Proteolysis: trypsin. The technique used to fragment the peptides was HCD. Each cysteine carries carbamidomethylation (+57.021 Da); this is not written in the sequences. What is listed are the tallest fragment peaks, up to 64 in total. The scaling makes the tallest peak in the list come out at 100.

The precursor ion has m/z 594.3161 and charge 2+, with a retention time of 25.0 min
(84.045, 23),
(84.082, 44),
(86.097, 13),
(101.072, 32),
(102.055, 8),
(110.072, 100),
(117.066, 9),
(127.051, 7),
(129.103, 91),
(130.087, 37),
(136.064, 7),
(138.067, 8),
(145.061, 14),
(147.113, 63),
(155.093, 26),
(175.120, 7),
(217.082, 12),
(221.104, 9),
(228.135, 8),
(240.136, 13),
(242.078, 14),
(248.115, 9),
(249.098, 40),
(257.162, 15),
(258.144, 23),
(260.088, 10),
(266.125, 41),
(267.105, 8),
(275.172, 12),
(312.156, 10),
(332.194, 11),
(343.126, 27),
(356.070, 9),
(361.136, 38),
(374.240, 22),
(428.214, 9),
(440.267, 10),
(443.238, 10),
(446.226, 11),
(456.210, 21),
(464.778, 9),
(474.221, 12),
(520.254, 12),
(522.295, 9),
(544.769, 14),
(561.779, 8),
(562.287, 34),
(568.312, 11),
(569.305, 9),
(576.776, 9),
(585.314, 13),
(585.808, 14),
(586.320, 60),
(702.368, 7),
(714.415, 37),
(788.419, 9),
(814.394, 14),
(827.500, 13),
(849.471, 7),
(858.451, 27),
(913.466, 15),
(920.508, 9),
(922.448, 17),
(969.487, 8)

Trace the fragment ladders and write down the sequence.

A precursor at m/z 594.3161 with charge 2+ means a neutral mass of 1186.618 Da.

y series read C-terminus first; origin at water plus a proton (19.018):
y1 147.113: +128.095 = K
y2 275.172: +128.059 = Q
y3 374.240: +99.068 = V
y5 586.320: +212.080 = maybe D + P; order not shown
y6 714.415: +128.095 = K
y7 827.500: +113.085 = L/I
From the last y ion to the intact peptide (MH+): 360.12 = a stretch of undetermined residues

Start at 1.007 (a proton) and follow the b series from the N-terminus:
b2 145.061: +144.054 = maybe G + S; order not shown
b3 260.088: +115.027 = D
b4 361.136: +101.048 = T
b5 474.221: +113.085 = L/I
b 814.394: +340.173 = a stretch of undetermined residues
b 913.466: +99.072 = V
The whole peptide (MH+ - H2O) lies 256.15 above the last b ion, matching maybe K + Q; order not shown

Combined: (144.054 Da)DTLK(212.080 Da)VQK. These steps give only the mass of each gap. L is written for L/I.

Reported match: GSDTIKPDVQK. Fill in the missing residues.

144.054 Da is GS, whose residues add up to 144.053.
212.080 Da is PD, whose residues add up to 212.080.
Total: 1186.619 Da calculated, 1186.618 Da from the precursor.

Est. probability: 0.99
Peak assignments:
  84.05 imm. Q-17
  84.08 imm. K-17
  86.10 imm. L/I
  101.07 imm. Q
  117.07 a2
  127.05 b2-18
  129.10 y1-18
  130.09 y1-17
  145.06 b2
  147.11 y1
  217.08 internal-DT
  228.14 internal-VQ
  242.08 b3-18
  257.16 y2-18
  258.14 y2-17
  260.09 b3
  275.17 y2
  312.16 internal-PDV
  343.13 b4-18
  361.14 b4
  374.24 y3
  446.23 a5
  456.21 b5-18
  464.78 y8^2
  474.22 b5
  522.30 y9^2
  568.31 y5-18
  585.31 parent-18^2
  585.81 parent-17^2
  586.32 y5
  714.42 y6
  814.39 b8
  827.50 y7
  913.47 b9